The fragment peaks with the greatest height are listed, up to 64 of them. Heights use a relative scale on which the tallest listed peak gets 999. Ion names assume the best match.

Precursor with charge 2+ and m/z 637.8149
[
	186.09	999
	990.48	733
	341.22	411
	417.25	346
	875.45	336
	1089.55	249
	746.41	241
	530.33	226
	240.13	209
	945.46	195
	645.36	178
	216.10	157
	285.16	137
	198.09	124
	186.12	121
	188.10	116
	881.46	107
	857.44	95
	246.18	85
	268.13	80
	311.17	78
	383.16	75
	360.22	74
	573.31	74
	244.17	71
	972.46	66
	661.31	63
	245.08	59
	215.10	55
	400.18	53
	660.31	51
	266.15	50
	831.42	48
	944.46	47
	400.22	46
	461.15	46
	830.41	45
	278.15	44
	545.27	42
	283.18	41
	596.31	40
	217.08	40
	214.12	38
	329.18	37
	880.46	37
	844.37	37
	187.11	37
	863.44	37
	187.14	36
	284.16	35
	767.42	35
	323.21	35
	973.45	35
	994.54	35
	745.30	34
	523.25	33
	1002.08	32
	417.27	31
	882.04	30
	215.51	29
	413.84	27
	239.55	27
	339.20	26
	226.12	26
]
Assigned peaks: b2 at 186.09, internal NV-CO at 186.12, internal VD-CO at 187.11, internal NV at 214.12, internal VD at 215.10, internal TD at 217.08, internal DE at 245.08, y2 at 246.18, b3-NH3 at 268.13, b3 at 285.16, y3 at 360.22, b4-NH3 at 383.16, b4 at 400.18, y4-NH3 at 400.22, y4 at 417.25, internal DETD at 461.15, y5 at 530.33, y10++ at 545.27, y6 at 645.36, b7 at 745.30, y7 at 746.41, y8-H2O at 857.44, y8 at 875.45, y9-H2O at 972.46, y9-NH3 at 973.45, y9 at 990.48, y10 at 1089.55
Putative peptide: ANVDETDIGNVK
Conf.: 99%
PTMs: none
Calculated monoisotopic mass: 1273.6150 Da
Precursor mass error: +0.2 ppm
Share of listed intensity explained: 64%
Backbone bonds with an ion: 9 of 11
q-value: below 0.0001
Source protein: CzcB-like barrel-sandwich hybrid domain-containing protein (CT0377, Q8KFF0)
Position in protein: 162-173
Measured neutral mass: 1273.615 Da

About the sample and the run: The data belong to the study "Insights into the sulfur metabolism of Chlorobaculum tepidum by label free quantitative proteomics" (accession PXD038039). Biological source: Chlorobaculum tepidum TLS. The sample: material: whole cell lysate; time: 40 hours post incubation. The peptides result from digestion with trypsin. Fragmentation mode: HCD.